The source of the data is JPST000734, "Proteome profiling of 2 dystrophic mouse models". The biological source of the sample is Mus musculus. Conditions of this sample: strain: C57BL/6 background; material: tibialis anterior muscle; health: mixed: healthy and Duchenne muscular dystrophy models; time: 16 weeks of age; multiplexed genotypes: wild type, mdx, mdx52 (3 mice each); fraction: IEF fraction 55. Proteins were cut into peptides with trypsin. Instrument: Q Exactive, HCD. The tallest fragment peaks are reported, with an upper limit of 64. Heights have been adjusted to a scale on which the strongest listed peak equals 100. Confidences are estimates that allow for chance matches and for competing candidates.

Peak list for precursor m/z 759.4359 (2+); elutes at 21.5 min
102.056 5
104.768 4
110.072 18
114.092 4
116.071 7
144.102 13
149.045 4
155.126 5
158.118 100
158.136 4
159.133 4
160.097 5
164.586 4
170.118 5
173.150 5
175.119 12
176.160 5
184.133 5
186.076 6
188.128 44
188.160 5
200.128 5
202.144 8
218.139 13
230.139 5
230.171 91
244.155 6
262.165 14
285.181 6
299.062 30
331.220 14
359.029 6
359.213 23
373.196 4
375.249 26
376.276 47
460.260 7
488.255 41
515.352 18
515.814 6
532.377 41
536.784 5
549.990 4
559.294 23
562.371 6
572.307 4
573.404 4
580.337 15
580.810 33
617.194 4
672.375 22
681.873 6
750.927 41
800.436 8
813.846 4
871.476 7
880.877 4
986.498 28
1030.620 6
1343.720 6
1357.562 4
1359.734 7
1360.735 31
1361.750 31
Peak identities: immonium E (102.056) | whole tag (230.171) | a1 (331.220) | b1 (359.213) | y1 (376.276) | a2 (460.260) | b2 (488.255) | y2-NH3 (515.352) | y7^2 (515.814) | y2 (532.377) | b3 (559.294) | y8^2 (580.337) | b4 (672.375) | precursor-NH3^2 (750.927) | b5 (800.436) | b6 (871.476) | b7 (986.498) | y7 (1030.620)
Match: [TMT6plex]-EEALQADRK[TMT6plex] (prob. 99%)
Elemental formula: C59[13C]8H114N16[15N]2O21; Calculated monoisotopic mass: 1516.8615 Da; Error: -2.8 ppm; Backbone bonds with an ion: 8 of 8; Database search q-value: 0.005; Protein: E3 ubiquitin-protein ligase UBR4 (Ubr4, A2AN08); Position in protein: 2390-2398; Organism: Mus musculus; Precursor neutral mass: 1516.857 Da